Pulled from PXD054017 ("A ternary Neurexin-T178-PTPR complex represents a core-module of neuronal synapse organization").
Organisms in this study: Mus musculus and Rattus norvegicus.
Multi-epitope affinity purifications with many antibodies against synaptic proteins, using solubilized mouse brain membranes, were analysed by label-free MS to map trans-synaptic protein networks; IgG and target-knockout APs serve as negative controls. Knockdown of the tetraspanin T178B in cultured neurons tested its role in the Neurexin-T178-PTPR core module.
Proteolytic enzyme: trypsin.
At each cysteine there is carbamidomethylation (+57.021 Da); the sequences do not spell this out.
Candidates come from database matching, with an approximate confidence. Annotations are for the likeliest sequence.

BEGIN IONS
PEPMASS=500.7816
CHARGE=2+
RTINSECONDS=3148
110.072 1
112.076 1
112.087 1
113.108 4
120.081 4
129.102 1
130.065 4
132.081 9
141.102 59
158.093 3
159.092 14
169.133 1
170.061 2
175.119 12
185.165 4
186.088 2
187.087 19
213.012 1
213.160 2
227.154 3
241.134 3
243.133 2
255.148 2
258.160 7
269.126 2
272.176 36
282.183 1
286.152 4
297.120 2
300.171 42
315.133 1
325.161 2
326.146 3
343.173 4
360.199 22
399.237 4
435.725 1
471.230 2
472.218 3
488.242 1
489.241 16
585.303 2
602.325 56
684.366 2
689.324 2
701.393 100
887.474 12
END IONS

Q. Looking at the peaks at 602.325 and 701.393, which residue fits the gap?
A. Gap of 99.068 observed, consistent with residue mass 99.068 for valine (V).

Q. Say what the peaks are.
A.
112.087 → immonium R-NH3
158.093 → y1-NH3
159.092 → immonium W
175.119 → y1
185.165 → int VL-CO
186.088 → int GQ
213.160 → int VL
243.133 → int LE
272.176 → a2
286.152 → y2-NH3
300.171 → b2
343.173 → y3-NH3
360.199 → y3
399.237 → b3
435.725 → y7-NH3++
471.230 → y4-H2O
472.218 → y4-NH3
489.241 → y4
585.303 → y5-NH3
602.325 → y5
684.366 → y6-NH3
701.393 → y6
887.474 → y7

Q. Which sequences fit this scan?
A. LWVLEGQR [99%]